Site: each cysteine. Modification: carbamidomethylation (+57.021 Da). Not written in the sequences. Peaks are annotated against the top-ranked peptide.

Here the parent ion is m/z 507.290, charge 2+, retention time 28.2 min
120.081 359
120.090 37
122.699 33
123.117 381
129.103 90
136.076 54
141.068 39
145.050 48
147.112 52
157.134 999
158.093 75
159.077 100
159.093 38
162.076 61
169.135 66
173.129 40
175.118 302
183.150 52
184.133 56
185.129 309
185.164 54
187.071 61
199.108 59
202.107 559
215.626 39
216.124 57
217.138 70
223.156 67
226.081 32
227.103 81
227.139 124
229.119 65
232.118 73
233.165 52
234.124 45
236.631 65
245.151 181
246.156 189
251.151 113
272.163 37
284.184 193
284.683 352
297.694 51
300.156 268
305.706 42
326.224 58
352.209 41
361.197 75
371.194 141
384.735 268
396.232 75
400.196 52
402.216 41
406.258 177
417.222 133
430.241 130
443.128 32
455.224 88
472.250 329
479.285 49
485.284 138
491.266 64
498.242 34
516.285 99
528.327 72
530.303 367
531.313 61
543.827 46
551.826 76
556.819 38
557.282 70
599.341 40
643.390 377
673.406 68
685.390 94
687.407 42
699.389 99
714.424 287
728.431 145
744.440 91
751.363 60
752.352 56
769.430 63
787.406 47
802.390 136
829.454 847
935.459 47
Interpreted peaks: 175.12 (y1 +R), 417.22 (y3 +NQ), 530.30 (y4 +I), 643.39 (y5 +I), 714.42 (y6 +A), 829.45 (y7 +D), 185.13 (b2 +AI), 300.16 (b3 +D), 371.19 (b4 +A), 158.09 (y1-NH3), 400.20 (y3-NH3), 157.13 (a2), 272.16 (a3)
Potential peptides:
1. AIDAIINQR - 0.99
Modifications: none
Matched intensity: 37%
Bonds covered: 6 of 8
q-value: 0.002
Residues whose order the peaks leave open: A1-I2, N7-Q8

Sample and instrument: Species listed for the study: Escherichia coli and Saccharomyces cerevisiae. The digest was prepared with trypsin. Fragment spectra were generated by HCD and measured on Orbitrap Exploris 480.